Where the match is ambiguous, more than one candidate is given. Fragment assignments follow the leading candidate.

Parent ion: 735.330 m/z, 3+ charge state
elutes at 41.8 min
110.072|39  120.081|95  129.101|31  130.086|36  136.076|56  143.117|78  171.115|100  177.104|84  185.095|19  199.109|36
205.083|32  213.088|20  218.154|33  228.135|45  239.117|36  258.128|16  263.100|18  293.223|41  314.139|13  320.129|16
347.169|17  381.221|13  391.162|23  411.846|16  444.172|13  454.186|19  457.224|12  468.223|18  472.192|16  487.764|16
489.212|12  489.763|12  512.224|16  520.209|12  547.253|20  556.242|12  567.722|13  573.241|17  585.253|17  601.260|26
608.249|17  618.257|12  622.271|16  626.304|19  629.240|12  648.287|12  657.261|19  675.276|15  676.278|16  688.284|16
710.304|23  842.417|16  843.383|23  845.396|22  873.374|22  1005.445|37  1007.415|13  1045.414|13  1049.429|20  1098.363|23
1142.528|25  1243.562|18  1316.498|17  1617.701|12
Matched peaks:
- 171.12: b2
- 120.08: imm(F)
- 143.12: a2
- 136.08: imm(Y)
- 228.14: b3
- 110.07: imm(H)
- 1005.45: y9
- 130.09: y1-NH3
- 218.15: y2
- 1142.53: y10
- 391.16: internal-AGFD
- 626.30: y6
- 1243.56: y11
- 622.27: y11 2+
- 381.22: y3
- 489.21: internal-THYS
- 1617.70: y15
Assignment: VAGFDPTGTDTHYSEGTSYAK (prob. 90%)
Modifications: none; Molecular formula: C96H138N24O36; Cleavages seen: 9 of 20; From protein: Peptidoglycan recognition protein family domain-containing protein (Cgl2889, Q8NLQ0); Species: Corynebacterium glutamicum; Order taken from the database: V1-A2, F4-P6, T7-D10, Y13-E15, G16-S18, A20-K21

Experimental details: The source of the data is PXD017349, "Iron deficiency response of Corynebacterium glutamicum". Source species: Corynebacterium glutamicum ATCC 13032. The sample: strain: ATCC 13032; genotype: wild type; material: cells; medium: glucose minimal medium; time: late exponential phase; treatment: regular iron; dose: 36 µM iron. Cleaved with trypsin. Run on TripleTOF 6600.